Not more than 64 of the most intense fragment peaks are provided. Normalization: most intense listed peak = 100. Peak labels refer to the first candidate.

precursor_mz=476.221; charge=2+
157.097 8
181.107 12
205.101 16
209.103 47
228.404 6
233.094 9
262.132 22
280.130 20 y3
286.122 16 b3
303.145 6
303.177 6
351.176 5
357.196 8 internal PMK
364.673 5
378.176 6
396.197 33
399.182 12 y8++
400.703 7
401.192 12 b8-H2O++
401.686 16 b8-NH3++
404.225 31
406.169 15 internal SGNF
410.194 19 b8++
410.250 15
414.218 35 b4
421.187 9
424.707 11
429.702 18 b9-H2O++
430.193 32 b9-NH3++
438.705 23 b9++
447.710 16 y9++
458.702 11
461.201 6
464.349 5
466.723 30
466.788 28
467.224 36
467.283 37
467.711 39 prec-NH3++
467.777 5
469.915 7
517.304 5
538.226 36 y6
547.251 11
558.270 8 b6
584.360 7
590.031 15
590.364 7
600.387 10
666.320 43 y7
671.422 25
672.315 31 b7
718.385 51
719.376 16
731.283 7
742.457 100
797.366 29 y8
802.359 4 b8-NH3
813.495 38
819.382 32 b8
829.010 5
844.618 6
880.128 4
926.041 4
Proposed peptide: GPMKSGNFGG (prob. 0.99)
Backbone bonds with an ion: 8 of 9
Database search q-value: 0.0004
Measured neutral mass: 950.427 Da

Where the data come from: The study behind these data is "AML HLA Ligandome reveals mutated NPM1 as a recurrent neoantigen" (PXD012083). Derived from Homo sapiens. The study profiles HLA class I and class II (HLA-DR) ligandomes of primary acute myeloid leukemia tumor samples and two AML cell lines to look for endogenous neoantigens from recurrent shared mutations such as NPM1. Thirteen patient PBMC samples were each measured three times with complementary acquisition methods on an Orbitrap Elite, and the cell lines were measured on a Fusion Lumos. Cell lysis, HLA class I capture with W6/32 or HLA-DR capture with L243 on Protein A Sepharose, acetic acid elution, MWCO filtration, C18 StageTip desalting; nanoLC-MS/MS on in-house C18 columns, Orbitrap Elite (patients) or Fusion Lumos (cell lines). Sample conditions: material: peripheral blood mononuclear cells; clinical group: acute myeloid leukemia; extract: HLA-bound peptides (immunoprecipitation). No protease was used to prepare these peptides. Fragmentation was carried out by CID.